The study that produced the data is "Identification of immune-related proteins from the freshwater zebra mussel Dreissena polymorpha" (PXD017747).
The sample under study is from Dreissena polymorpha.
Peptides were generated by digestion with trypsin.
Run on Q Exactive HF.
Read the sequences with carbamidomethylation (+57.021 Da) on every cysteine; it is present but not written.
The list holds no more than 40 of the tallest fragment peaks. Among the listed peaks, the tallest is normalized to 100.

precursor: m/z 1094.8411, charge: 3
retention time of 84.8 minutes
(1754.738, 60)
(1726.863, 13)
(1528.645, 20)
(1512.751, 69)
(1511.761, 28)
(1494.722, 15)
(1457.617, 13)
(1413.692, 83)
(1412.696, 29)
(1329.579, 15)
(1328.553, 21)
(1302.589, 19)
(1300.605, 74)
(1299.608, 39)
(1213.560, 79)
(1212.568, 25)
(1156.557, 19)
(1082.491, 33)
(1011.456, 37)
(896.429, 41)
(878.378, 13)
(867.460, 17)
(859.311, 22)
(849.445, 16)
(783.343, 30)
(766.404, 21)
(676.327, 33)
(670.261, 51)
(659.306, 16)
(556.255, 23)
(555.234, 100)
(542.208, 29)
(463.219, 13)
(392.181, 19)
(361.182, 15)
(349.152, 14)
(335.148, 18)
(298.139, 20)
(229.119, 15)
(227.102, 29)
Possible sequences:
1. IAGANEPLTITCSSLPEAEDMADLIDGYCR, probability 90%
PTMs: only the fixed ones; Backbone bonds with an ion: 13 of 29; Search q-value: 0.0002; Precursor neutral mass: 3281.501 Da
Peak annotations: 227.102 [internal EP], 298.139 [internal PEA], 335.148 [y2+], 392.181 [y6++], 542.208 [internal PEAED], 555.234 [y4+], 670.261 [y5+], 766.404 [b8+], 783.343 [y6+], 849.445 [b9-H2O+], 867.460 [b9+], 896.429 [y7+], 1011.456 [y8+], 1082.491 [y9+], 1328.553 [y11+], 1457.617 [y12+], 1511.761 [b15-NH3+], 1528.645 [y13+], 1754.738 [y15+]
Looks chimeric with: DLYANVVLSGGTTMFSGIADR, 2+, precursor 1094.04. Ions: 229.119 [b2+], 361.182 [y3+], 463.219 [b4+], 676.327 [b6+], 1212.568 [y12+], 1299.608 [y13+]